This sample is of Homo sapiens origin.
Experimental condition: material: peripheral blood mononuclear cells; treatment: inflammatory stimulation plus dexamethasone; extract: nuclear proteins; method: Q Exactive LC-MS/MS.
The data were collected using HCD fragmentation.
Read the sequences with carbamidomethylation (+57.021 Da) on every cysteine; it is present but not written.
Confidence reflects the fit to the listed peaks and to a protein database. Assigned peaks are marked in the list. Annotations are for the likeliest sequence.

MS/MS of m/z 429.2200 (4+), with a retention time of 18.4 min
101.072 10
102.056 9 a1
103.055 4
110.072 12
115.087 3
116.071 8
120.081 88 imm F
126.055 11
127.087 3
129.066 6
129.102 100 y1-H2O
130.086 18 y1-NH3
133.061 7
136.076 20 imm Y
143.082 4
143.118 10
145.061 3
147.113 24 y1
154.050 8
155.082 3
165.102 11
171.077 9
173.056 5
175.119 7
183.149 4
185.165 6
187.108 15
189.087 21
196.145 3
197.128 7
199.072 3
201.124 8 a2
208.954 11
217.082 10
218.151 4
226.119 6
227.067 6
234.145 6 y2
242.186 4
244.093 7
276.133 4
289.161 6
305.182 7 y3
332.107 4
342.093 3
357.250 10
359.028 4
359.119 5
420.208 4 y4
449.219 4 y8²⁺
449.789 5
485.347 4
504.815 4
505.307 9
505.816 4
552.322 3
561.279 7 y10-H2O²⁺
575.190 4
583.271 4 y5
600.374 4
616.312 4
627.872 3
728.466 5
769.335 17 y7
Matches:
  EVAKFQ[Deamidated]LKGEYDASK: 0.70
  EVAKFQLKGEYDASK selected as M+1: 0.20
Another precursor seems to contribute: SEDQDLQGLKDKPLK, charge 4, m/z 429.23; its peaks: 217.082 is b2; 332.107 is b3; 357.250 is y3; 485.347 is y4; 575.190 is b5; 600.374 is y5; 728.466 is y6